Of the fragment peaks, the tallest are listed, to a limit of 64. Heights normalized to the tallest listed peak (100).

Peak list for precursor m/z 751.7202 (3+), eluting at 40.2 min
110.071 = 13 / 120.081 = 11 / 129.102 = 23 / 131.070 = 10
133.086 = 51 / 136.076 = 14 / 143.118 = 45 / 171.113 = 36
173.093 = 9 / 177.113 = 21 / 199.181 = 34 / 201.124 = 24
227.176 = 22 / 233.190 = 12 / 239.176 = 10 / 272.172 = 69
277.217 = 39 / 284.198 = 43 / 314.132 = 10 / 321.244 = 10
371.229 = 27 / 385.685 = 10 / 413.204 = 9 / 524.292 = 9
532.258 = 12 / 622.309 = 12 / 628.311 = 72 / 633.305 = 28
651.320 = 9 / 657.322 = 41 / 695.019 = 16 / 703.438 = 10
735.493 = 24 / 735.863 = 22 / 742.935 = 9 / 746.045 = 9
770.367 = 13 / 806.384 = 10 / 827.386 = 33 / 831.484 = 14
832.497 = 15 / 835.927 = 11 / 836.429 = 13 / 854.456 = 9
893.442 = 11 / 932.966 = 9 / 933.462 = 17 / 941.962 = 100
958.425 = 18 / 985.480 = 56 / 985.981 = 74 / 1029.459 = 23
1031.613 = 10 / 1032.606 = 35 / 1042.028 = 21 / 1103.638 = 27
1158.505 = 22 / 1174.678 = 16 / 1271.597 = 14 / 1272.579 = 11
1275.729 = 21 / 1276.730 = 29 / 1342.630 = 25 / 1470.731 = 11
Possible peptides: {"GLLSPDTVKALEAMGHTMEPR": "confident"}
PTMs: none
Elemental formula: C96H161N27O31S2
Precursor mass error: +4.2 ppm
Intensity explained: 62%
Protein match: Glutathione hydrolase proenzyme (Celly_1759, F0RBG1)
Position in protein: 502-522
Organism: Cellulophaga lytica
Neutral mass: 2252.139 Da
Order taken from the database: G1-L2, T7-V8, M18-E19, P20-R21
Ion assignments:
110.071 = 13 <immonium H> / 120.081 = 11 <?> / 129.102 = 23 <?> / 131.070 = 10 <?>
133.086 = 51 <?> / 136.076 = 14 <?> / 143.118 = 45 <a2> / 171.113 = 36 <b2>
173.093 = 9 <?> / 177.113 = 21 <?> / 199.181 = 34 <internal-LL-CO> / 201.124 = 24 <internal-LS>
227.176 = 22 <internal-LL> / 233.190 = 12 <?> / 239.176 = 10 <?> / 272.172 = 69 <y2>
277.217 = 39 <?> / 284.198 = 43 <b3> / 314.132 = 10 <?> / 321.244 = 10 <?>
371.229 = 27 <b4> / 385.685 = 10 <y6 2+> / 413.204 = 9 <internal-LSPD> / 524.292 = 9 <?>
532.258 = 12 <y4> / 622.309 = 12 <?> / 628.311 = 72 <?> / 633.305 = 28 <y5>
651.320 = 9 <?> / 657.322 = 41 <y18 3+> / 695.019 = 16 <y19 3+> / 703.438 = 10 <?>
735.493 = 24 <?> / 735.863 = 22 <y13 2+> / 742.935 = 9 <?> / 746.045 = 9 <precursor-NH3 3+>
770.367 = 13 <y6> / 806.384 = 10 <?> / 827.386 = 33 <y7> / 831.484 = 14 <?>
832.497 = 15 <?> / 835.927 = 11 <y15 2+> / 836.429 = 13 <y15 2+ 13C> / 854.456 = 9 <?>
893.442 = 11 <y16 2+> / 932.966 = 9 <y17-H2O 2+> / 933.462 = 17 <y17-H2O 2+ 13C> / 941.962 = 100 <y17 2+>
958.425 = 18 <y8> / 985.480 = 56 <y18 2+> / 985.981 = 74 <y18 2+ 13C> / 1029.459 = 23 <y9>
1031.613 = 10 <?> / 1032.606 = 35 <?> / 1042.028 = 21 <y19 2+> / 1103.638 = 27 <?>
1158.505 = 22 <y10> / 1174.678 = 16 <?> / 1271.597 = 14 <y11> / 1272.579 = 11 <?>
1275.729 = 21 <?> / 1276.730 = 29 <?> / 1342.630 = 25 <y12> / 1470.731 = 11 <y13>

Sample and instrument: Organisms in this study: Cellulophaga lytica and Pseudosulfitobacter pseudonitzschiae. Experimental condition: material: cells from agar colonies; medium: RMAR agar (1.2% agar). Proteins were cut into peptides with trypsin. Precursors were fragmented using HCD; instrument: Orbitrap Exploris 480.